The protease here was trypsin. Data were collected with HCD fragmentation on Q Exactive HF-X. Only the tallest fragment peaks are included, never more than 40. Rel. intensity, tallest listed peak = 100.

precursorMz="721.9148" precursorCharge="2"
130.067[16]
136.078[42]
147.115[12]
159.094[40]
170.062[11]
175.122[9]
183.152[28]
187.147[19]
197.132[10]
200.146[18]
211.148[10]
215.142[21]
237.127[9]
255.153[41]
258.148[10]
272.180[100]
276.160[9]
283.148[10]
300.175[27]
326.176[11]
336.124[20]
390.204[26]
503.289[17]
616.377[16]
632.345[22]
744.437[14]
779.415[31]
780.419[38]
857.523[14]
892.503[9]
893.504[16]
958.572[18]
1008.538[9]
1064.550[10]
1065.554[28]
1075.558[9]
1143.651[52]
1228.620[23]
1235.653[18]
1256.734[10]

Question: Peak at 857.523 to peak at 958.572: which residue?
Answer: The separation is 101.049, consistent with threonine (T) at residue mass 101.048.

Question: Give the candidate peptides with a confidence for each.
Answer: WLGQTLQLINEK
Posterior probability: 99%

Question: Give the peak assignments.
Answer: 147.12 y1; 159.09 imm W; 258.15 y2-H2O; 272.18 a2; 276.16 y2; 300.18 b2; 390.20 y3; 503.29 y4; 616.38 y5; 744.44 y6; 857.52 y7; 958.57 y8; 1143.65 y10; 1256.73 y11
Apparently also in the isolation window: LTYGDIFGSEALR (2+, m/z 721.38): 175.12 y1; 215.14 b2; 632.35 y6; 779.42 y7; 892.50 y8; 1064.55 y10